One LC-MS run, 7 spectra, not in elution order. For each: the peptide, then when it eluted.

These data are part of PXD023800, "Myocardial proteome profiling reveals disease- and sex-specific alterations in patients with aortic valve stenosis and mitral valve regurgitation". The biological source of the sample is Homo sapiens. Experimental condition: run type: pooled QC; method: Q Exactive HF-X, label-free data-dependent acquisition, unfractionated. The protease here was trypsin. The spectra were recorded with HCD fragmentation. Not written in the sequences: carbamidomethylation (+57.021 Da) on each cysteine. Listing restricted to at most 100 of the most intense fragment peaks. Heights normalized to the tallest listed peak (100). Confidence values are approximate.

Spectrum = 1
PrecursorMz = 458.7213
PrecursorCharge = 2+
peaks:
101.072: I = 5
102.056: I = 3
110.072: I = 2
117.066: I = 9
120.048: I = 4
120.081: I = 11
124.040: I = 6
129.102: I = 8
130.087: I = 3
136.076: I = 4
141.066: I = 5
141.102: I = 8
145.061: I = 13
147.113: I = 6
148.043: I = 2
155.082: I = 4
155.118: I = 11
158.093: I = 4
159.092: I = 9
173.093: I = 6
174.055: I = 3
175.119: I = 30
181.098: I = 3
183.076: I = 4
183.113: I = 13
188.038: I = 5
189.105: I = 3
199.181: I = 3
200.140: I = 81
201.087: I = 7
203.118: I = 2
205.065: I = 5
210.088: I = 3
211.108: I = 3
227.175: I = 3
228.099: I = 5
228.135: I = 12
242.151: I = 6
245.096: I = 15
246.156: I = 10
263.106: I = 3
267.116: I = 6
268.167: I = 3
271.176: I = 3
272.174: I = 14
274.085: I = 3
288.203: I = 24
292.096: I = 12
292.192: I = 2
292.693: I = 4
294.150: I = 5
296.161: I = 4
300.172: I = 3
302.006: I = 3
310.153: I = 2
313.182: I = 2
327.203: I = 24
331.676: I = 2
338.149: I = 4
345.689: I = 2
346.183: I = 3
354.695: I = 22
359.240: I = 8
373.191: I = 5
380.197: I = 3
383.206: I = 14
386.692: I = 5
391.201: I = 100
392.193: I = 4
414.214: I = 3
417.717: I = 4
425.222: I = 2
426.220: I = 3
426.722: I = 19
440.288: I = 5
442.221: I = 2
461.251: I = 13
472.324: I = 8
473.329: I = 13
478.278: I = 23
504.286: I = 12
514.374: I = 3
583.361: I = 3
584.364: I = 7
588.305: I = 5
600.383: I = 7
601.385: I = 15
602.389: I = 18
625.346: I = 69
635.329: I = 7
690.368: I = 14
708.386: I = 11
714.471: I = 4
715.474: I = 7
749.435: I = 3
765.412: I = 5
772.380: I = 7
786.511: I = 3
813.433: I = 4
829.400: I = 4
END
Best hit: SGM(+15.99)FW(+3.99)LR [probable, 90%]
Fragment annotation: 117.066 (a2); 120.081 (F immonium); 145.061 (b2); 158.093 (y1-NH3); 159.092 (W immonium); 175.119 (y1); 228.099 (b3-CH4SO); 271.176 (y2-NH3); 274.085 (b3-H2O); 288.203 (y2); 292.096 (b3); 354.695 (y5-CH4SO++); 386.692 (y5++); 426.722 (p-CH4SO++); 461.251 (y3-NH3); 478.278 (y3); 625.346 (y4); 708.386 (y5-CH4SO); 772.380 (y5); 829.400 (y6)
Elution time: 89.4 minutes

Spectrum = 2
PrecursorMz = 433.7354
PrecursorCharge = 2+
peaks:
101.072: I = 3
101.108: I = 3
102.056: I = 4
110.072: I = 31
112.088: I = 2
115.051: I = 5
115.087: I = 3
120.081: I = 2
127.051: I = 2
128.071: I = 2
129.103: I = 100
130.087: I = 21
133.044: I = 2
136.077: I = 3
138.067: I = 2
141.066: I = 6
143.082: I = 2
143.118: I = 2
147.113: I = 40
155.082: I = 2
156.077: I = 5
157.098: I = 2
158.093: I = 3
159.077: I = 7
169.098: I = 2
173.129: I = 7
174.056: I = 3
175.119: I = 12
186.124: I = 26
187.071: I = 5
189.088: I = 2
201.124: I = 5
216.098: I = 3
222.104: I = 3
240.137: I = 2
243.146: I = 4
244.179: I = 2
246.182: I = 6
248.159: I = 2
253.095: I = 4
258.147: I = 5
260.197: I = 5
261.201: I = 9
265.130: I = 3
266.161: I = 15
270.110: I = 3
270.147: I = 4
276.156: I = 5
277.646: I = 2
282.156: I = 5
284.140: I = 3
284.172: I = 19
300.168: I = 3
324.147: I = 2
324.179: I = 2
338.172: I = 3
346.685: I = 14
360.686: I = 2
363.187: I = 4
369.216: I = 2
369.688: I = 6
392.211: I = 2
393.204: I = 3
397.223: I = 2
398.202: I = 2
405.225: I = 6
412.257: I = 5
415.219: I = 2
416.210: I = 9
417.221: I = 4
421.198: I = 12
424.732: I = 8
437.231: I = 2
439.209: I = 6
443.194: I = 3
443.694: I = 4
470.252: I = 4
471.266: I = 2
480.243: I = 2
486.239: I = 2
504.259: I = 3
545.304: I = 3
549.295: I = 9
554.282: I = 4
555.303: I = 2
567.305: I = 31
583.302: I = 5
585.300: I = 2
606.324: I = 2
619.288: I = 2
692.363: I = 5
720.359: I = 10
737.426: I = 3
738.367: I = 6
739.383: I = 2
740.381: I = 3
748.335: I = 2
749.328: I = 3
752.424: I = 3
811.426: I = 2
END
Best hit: GGGKPWHK [secure, 99%]
Fragment annotation: 101.108 (K immonium); 110.072 (H immonium); 115.051 (b2); 129.103 (y1-H2O); 130.087 (y1-NH3); 147.113 (y1); 243.146 (int GGK); 266.161 (y2-H2O); 282.156 (b4-H2O); 284.172 (y2); 300.168 (b4); 360.686 (b7++); 397.223 (b5); 405.225 (y7++); 421.198 (int PWH); 424.732 (p-H2O++); 470.252 (y3); 549.295 (y4-H2O); 555.303 (a6); 567.305 (y4); 583.302 (b6); 692.363 (a7); 720.359 (b7); 752.424 (y6)
Elution time: 9.7 minutes

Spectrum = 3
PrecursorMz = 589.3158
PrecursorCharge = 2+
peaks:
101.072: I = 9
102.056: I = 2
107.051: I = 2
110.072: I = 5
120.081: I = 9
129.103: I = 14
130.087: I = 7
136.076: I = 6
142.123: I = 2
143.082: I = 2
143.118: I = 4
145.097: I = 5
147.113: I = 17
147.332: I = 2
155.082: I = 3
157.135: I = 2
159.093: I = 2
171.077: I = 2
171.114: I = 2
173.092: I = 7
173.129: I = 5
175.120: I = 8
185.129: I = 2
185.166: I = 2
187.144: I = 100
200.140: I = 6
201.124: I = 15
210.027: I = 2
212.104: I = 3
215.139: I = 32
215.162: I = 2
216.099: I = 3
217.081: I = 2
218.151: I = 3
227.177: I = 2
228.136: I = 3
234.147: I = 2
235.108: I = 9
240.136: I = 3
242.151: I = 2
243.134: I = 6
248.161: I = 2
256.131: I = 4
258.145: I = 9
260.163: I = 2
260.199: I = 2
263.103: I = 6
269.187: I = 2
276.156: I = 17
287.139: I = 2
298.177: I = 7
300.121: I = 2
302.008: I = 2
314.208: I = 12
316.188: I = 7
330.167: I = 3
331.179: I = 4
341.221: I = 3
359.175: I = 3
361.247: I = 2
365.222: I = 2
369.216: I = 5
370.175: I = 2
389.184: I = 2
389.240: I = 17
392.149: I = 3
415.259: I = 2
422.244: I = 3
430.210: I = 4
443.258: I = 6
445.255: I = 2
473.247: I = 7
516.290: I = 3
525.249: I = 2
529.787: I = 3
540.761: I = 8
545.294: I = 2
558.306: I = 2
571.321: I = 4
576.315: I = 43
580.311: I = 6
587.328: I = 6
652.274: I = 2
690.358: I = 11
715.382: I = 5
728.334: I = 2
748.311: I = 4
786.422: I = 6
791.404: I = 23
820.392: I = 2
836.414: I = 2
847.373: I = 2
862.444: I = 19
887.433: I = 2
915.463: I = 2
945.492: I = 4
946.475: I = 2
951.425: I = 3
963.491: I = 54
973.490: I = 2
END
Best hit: TLTATNPGGFAK [secure, 99%]
Fragment annotation: 120.081 (F immonium); 129.103 (y1-H2O); 130.087 (y1-NH3); 145.097 (int TA-CO); 147.113 (y1); 155.082 (int PG); 173.092 (int TA); 187.144 (a2); 200.140 (y2-H2O); 201.124 (y2-NH3); 212.104 (int NP); 215.139 (b2); 216.099 (int TN); 218.151 (y2); 298.177 (b3-H2O); 316.188 (b3); 359.175 (int PGGF); 365.222 (y3); 369.216 (b4-H2O); 370.175 (int TNPG); 422.244 (y4); 430.210 (int PGGFA); 473.247 (y10-H2O++); 529.787 (y11-H2O++); 576.315 (y6); 580.311 (p-H2O++); 690.358 (y7); 791.404 (y8); 862.444 (y9); 963.491 (y10)
Elution time: 65.8 minutes

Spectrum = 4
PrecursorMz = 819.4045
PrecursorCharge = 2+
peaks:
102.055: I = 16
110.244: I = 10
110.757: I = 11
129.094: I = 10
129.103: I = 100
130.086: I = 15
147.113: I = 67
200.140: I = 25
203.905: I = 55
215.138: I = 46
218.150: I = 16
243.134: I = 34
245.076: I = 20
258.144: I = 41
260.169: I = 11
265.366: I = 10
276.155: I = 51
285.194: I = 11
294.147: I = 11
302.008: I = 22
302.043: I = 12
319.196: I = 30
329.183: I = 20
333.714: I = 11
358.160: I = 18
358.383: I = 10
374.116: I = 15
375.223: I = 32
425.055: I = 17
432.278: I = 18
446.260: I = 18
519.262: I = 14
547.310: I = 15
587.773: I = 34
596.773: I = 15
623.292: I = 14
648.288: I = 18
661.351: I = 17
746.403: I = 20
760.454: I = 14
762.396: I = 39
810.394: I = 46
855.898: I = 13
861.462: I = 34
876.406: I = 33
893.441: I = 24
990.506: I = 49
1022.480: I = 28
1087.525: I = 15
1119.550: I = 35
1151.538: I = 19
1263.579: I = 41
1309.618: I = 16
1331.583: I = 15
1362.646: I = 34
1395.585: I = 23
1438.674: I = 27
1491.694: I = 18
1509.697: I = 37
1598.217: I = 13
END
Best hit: KAEW(+3.99)EEVTNTAVEK [probable, 90%]
Fragment annotation: 102.055 (E immonium); 129.103 (y1-H2O); 130.086 (y1-NH3); 147.113 (y1); 200.140 (b2); 258.144 (y2-H2O); 276.155 (y2); 329.183 (b3); 358.160 (int EEV); 375.223 (y3); 446.260 (y4); 519.262 (b4); 547.310 (y5); 587.773 (b10-H2O++); 596.773 (b10++); 623.292 (b11-H2O++); 648.288 (b5); 661.351 (y6); 762.396 (y7); 810.394 (p-H2O++); 861.462 (y8); 876.406 (b7); 990.506 (y9); 1119.550 (y10); 1263.579 (b11); 1309.618 (y11); 1362.646 (b12); 1438.674 (y12); 1491.694 (b13); 1509.697 (y13)
Elution time: 71.0 minutes

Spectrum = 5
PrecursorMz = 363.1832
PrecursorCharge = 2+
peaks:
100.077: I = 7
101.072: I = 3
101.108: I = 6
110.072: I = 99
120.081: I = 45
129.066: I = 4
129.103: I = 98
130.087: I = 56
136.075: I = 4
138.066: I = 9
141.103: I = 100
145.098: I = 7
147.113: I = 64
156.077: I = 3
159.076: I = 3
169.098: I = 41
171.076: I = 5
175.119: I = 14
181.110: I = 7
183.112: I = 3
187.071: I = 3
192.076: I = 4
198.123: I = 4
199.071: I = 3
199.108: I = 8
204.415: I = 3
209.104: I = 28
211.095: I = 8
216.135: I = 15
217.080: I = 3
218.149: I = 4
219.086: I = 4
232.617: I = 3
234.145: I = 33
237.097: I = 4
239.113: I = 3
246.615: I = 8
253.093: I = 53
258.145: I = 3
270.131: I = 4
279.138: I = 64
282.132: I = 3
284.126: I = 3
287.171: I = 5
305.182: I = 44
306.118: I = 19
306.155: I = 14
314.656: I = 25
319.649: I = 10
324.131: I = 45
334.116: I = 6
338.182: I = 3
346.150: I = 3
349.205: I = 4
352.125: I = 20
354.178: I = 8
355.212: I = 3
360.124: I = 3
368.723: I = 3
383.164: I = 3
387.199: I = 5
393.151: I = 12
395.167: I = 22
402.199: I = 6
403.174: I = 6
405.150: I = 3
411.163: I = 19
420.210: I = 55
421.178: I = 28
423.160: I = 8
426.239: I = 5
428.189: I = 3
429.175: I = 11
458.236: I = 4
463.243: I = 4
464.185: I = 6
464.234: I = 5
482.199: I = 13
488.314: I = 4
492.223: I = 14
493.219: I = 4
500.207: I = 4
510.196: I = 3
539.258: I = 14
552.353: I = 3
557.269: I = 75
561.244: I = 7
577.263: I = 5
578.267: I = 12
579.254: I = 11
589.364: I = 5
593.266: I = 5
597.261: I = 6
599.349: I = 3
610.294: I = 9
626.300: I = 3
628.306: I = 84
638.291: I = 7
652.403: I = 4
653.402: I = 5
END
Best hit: PAHDASK [secure, 99%]
Fragment annotation: 101.108 (K immonium); 110.072 (H immonium); 129.103 (y1-H2O); 130.087 (y1-NH3); 141.103 (a2); 147.113 (y1); 159.076 (int AS); 169.098 (b2); 181.110 (int AH-CO); 187.071 (int DA); 209.104 (int AH); 211.095 (b4++); 216.135 (y2-H2O); 234.145 (y2); 246.615 (b5++); 253.093 (int HD); 270.131 (y5-H2O++); 279.138 (y5++); 287.171 (y3-H2O); 305.182 (y3); 306.155 (b3); 314.656 (y6++); 324.131 (int AHD); 354.178 (p-H2O++); 395.167 (int AHDA); 402.199 (y4-H2O); 403.174 (b4-H2O); 411.163 (int HDAS); 420.210 (y4); 492.223 (b5); 539.258 (y5-H2O); 557.269 (y5); 561.244 (b6-H2O); 579.254 (b6); 610.294 (y6-H2O); 628.306 (y6)
Elution time: 9.6 minutes

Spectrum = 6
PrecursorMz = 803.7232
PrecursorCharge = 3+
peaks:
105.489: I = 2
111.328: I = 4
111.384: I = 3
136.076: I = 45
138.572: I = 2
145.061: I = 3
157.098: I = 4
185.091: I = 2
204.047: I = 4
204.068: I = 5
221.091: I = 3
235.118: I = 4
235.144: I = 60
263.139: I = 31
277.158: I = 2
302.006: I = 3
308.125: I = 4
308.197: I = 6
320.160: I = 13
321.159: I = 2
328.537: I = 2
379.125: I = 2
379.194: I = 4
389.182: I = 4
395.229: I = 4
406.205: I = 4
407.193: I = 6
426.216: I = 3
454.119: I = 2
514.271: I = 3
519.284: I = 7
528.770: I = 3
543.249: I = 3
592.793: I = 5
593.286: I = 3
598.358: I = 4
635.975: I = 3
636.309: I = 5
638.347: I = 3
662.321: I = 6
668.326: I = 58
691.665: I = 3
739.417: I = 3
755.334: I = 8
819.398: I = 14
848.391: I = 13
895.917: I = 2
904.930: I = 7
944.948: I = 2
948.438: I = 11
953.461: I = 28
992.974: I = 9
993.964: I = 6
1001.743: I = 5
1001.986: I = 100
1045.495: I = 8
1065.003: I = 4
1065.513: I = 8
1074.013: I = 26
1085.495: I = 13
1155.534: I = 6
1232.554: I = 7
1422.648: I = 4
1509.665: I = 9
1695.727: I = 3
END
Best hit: VYGSPPISVSW(+3.99)FHEGNEISSGR [probable, 90%]
Fragment annotation: 136.076 (Y immonium); 145.061 (int GS); 157.098 (int SP-CO); 185.091 (int SP); 221.091 (int YG); 235.144 (a2); 263.139 (b2); 308.125 (int YGS); 308.197 (int PPI); 320.160 (b3); 379.194 (a4); 389.182 (b4-H2O); 395.229 (int SPPI); 406.205 (y4); 407.193 (b4); 519.284 (y5); 543.249 (y10++); 755.334 (y13++); 819.398 (y8); 848.391 (y15++); 895.917 (y16-H2O++); 904.930 (y16++); 944.948 (y17-NH3++); 948.438 (y9); 953.461 (y17++); 992.974 (y18-H2O++); 993.964 (b18-NH3++); 1001.986 (y18++); 1045.495 (y19++); 1065.003 (y20-H2O++); 1065.513 (y20-NH3++); 1074.013 (y20++); 1085.495 (y10); 1155.534 (y21++); 1232.554 (y11); 1422.648 (y12); 1509.665 (y13)
Elution time: 158.3 minutes

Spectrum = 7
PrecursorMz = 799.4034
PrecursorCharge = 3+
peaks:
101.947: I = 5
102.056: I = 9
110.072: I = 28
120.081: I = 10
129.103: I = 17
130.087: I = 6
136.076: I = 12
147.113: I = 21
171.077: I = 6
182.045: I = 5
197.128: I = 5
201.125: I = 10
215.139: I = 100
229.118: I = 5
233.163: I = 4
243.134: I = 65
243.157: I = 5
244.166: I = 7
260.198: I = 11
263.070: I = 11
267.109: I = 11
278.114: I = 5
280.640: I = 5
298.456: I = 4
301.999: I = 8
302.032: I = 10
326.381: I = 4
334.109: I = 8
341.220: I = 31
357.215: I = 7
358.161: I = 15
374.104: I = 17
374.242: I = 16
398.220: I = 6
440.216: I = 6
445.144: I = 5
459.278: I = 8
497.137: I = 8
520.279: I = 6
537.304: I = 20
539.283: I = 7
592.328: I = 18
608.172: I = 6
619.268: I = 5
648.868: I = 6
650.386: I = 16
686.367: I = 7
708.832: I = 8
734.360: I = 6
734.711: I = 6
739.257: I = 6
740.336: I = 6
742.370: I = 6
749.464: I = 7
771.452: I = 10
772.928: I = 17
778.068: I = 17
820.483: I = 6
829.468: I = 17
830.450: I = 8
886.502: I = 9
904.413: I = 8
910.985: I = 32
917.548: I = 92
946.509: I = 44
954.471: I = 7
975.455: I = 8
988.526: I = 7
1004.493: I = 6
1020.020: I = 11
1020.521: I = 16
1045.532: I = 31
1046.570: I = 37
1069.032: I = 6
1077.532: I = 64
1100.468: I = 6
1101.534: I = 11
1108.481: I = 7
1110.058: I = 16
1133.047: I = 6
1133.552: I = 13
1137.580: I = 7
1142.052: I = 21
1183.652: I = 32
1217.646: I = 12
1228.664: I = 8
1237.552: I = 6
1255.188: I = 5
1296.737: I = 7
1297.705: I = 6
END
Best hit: IEDM(+15.99)AM(+31.99)LTFLHEPAVLYNLK [probable, 90%]
Fragment annotation: 102.056 (E immonium); 110.072 (H immonium); 120.081 (F immonium); 129.103 (y1-H2O); 130.087 (y1-NH3); 136.076 (Y immonium); 147.113 (y1); 215.139 (a2); 243.134 (b2); 260.198 (y2); 263.070 (int DM(+15.99)); 267.109 (int HE); 278.114 (int YN); 334.109 (int DM(+15.99)A); 357.215 (y3-NH3); 358.161 (b3); 374.242 (y3); 398.220 (int FLH); 459.278 (y8++); 497.137 (int DM(+15.99)AM(+31.99)); 520.279 (y4-NH3); 537.304 (y4); 592.328 (y10++); 648.868 (y11++); 650.386 (y5); 739.257 (b6); 740.336 (b12++); 749.464 (y6); 772.928 (y13++); 778.068 (p-CH4SO+++); 820.483 (y7); 829.468 (y14++); 910.985 (y15++); 917.548 (y8); 946.509 (y16++); 1020.020 (y17++); 1020.521 (y17++ 13C); 1045.532 (y18-CH4SO++); 1046.570 (y9); 1069.032 (y18-NH3++); 1077.532 (y18++); 1100.468 (b9); 1110.058 (y19-CH4SO++); 1133.047 (y19-H2O++); 1133.552 (y19-NH3++); 1142.052 (y19++); 1183.652 (y10); 1296.737 (y11)
Elution time: 185.7 minutes